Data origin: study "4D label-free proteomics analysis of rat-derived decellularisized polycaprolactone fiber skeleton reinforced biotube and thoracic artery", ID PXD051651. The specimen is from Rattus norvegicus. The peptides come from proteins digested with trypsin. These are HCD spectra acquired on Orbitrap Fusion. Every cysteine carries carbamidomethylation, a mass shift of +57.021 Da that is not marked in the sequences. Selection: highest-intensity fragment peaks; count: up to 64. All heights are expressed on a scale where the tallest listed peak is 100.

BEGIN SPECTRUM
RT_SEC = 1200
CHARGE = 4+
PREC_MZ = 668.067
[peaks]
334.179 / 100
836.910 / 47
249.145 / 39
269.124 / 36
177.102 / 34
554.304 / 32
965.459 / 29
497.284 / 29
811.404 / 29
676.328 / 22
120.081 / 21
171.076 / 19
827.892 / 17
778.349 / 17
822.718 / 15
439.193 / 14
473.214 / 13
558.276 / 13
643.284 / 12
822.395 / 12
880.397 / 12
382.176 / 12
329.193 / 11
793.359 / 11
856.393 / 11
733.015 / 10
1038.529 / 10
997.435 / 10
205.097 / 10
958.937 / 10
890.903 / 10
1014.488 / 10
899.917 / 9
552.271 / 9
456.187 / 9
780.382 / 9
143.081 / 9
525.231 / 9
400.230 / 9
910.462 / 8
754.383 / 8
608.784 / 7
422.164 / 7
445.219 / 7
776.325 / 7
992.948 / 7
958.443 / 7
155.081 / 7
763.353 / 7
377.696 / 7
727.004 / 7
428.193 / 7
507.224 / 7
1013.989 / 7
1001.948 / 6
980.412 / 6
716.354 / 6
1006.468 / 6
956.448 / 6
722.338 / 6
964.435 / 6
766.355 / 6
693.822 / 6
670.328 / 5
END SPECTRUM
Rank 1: GFPGNP[+15.9949]GPP[+15.9949]GSP[+15.9949]GAAGHQGAVGSP[+15.9949]GPAGPR
Reliability: 0.70
Lower-ranked matches: something else (0.30)
Observed mass: 2668.239 Da
Assigned peaks:
mz,ion
120.081,immonium F
143.081,int(AA)
155.081,int(PG)
171.076,int(P[+15.9949]G)
177.102,a2
205.097,b2
249.145,y5++
269.124,int(PGN)
329.193,y3
334.179,y7++
377.696,y8++
400.230,y4
439.193,int(PGNP[+15.9949]G)
445.219,a5
456.187,b5-NH3
473.214,b5
497.284,y5
525.231,int(P[+15.9949]GPP[+15.9949]GS)
554.304,y6
558.276,y19+++
643.284,b7
676.328,y23+++
716.354,y16++
733.015,y25+++
754.383,y8
780.382,y18++
811.404,y9
822.395,y28+++
836.910,y19++
880.397,b20++
910.462,y10
956.448,y22-H2O++
958.443,b22++
958.937,b22++ 13C
965.459,y22++
980.412,b11-NH3
992.948,b23-H2O++
997.435,b11
1001.948,b23++
1013.989,y23++
1014.488,y23++ 13C
1038.529,y12